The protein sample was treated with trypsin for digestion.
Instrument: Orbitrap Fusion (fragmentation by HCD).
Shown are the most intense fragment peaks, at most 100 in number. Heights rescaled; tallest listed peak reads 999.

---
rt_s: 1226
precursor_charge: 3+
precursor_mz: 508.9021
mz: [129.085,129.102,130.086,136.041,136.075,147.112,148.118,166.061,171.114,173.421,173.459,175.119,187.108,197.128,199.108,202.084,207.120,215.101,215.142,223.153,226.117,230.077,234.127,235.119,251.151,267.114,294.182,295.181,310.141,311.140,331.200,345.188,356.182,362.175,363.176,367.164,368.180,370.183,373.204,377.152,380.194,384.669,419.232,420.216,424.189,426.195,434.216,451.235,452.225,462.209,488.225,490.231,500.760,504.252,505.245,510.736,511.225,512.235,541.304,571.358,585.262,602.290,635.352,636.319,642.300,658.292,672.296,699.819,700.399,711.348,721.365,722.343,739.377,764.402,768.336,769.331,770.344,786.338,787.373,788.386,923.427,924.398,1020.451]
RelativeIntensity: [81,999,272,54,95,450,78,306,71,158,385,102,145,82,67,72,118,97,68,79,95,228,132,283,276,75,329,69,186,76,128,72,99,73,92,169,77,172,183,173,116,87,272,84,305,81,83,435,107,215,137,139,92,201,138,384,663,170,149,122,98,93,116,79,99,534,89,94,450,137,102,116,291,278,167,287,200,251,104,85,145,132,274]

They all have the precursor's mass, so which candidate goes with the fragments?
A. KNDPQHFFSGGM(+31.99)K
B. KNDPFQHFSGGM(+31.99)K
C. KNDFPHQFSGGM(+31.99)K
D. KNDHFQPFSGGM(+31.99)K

Which one? C, KNDFPHQFSGGM(+31.99)K. The matched b and y ions number 7 for A, 9 for B, 14 for C and 9 for D.

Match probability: 0.90
Labelled peaks:
| m/z | ion |
|---|---|
| 147.112 | y1 +K |
| 310.141 | y2 +M(+31.99) |
| 367.164 | y3 +G |
| 424.189 | y4 +G |
| 511.225 | y5 +S |
| 658.292 | y6 +F |
| 786.338 | y7 +Q |
| 923.427 | y8 +H |
| 462.209 | y8^2+ |
| 1020.451 | y9 +P |
| 510.736 | y9^2+ |
| 505.245 | b4 |
| 602.290 | b5 +P |
| 370.183 | b6^2+ +H |
| 434.216 | b7^2+ +Q |
| 129.102 | y1-H2O |
| 130.086 | y1-NH3 |
| 768.336 | y7-H2O |
| 769.331 | y7-NH3 |
| 384.669 | y7-H2O^2+ |
| 226.117 | b2-NH3 |
| 488.225 | b4-NH3 |
| 585.262 | b5-NH3 |
| 722.343 | b6-NH3 |
| 202.084 | internal SGG |
| 148.118 | y1 isotope |